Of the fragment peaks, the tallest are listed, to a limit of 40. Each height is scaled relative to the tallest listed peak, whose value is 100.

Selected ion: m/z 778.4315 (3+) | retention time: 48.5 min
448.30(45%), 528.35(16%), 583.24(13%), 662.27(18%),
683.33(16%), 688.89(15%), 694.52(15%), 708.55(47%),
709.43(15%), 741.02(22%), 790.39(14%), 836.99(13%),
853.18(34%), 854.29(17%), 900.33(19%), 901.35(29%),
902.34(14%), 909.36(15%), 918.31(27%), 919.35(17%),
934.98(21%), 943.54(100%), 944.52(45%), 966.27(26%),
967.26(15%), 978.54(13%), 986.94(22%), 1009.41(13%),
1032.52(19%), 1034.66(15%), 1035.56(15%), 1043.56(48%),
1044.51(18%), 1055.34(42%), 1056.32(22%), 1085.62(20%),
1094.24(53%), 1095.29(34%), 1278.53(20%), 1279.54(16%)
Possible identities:
  LGVPSRNEIKALHQQVDSLTK (99%)
Calculated mass: 2332.2863 Da
Share of listed intensity explained: 73%
Cleavages seen: 11 of 20
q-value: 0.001
Source protein: Polyhydroxyalkanoate granule-associated protein GA2 (PP_5007, Q88D21)
Position in protein: 106-126
Fragment annotation: 448.30: y4, 662.27: y6, 790.39: y7, 918.31: y8, 1055.34: y9, 528.35: y9 2+, 741.02: y13 2+, 1032.52: y18 2+, 688.89: y18 3+, 853.18: b8, 966.27: b9, 583.24: b11 2+, 1278.53: b12, 708.55: b13 2+, 943.54: b17 2+, 986.94: b18 2+, 1043.56: b19 2+, 900.33: y8-H2O, 901.35: y8-NH3, 1094.24: b20 2+ or b10, 854.29: b8 isotope, 902.34: y8-NH3 isotope, 919.35: y8 isotope, 967.26: b9 isotope, 1056.32: y9 isotope, 1279.54: b12 isotope

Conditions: The origin of the sample is Pseudomonas putida KT2440. Proteins were subjected to digestion with trypsin. Spectra from LTQ Orbitrap Velos, fragmentation method CID. Expect fragment mass errors of up to 0.5 m/z.